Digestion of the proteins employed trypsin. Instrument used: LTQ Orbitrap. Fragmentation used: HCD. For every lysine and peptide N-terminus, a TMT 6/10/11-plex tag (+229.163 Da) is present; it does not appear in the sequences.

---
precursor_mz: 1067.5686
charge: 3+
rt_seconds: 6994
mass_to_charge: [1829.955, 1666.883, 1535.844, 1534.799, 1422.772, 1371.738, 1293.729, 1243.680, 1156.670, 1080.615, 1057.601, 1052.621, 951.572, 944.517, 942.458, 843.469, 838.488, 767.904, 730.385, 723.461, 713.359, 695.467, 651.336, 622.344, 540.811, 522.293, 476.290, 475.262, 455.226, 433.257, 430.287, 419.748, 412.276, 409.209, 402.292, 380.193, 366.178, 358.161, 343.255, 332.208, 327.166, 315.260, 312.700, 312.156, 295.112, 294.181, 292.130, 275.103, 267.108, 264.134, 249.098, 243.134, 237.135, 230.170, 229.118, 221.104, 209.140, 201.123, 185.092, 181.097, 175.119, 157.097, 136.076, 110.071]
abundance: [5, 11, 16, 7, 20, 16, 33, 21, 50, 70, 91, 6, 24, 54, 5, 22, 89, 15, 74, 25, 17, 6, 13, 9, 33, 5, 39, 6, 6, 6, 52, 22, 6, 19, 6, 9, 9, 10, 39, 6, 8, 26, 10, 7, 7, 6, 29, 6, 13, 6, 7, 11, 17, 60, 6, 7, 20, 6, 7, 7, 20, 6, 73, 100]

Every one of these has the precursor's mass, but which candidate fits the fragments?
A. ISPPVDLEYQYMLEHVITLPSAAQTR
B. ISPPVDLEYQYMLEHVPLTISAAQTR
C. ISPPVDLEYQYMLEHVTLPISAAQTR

A, namely ISPPVDLEYQYMLEHVITLPSAAQTR. Matching the b and y ions to the spectrum gives 21 for A, 18 for B and 19 for C.

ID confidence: 99%
Identified fragments: 110.07 is imm. H, 136.08 is imm. Y, 157.10 is int. SP-CO, 175.12 is y1, 185.09 is int. SP, 201.12 is int. DL-CO, 209.14 is int. HV-CO, 229.12 is int. DL, 230.17 is cleaved tag, 237.14 is int. HV, 243.13 is int. LE, 249.10 is int. EH-H2O, 264.13 is int. YQ-CO, 267.11 is int. EH, 292.13 is int. YQ, 294.18 is int. PPV, 295.11 is int. YM, 312.16 is int. PVD, 315.26 is a1, 327.17 is int. PSAA, 343.26 is b1, 358.16 is int. DLE, 366.18 is int. EHV, 380.19 is int. LEH, 402.29 is a2, 409.21 is int. PPVD, 412.28 is b2-H2O, 430.29 is b2, 455.23 is int. PSAAQ, 475.26 is y4, 522.29 is int. PPVDL, 651.34 is int. PPVDLE, 695.47 is a5, 713.36 is y7-NH3, 723.46 is b5, 730.39 is y7, 838.49 is b6, 843.47 is y8, 944.52 is y9, 951.57 is b7, 1052.62 is a8, 1057.60 is y10, 1080.62 is b8, 1156.67 is y11, 1243.68 is b9, 1293.73 is y12, 1371.74 is b10, 1422.77 is y13, 1534.80 is b11, 1535.84 is y14, 1666.88 is y15, 1829.96 is y16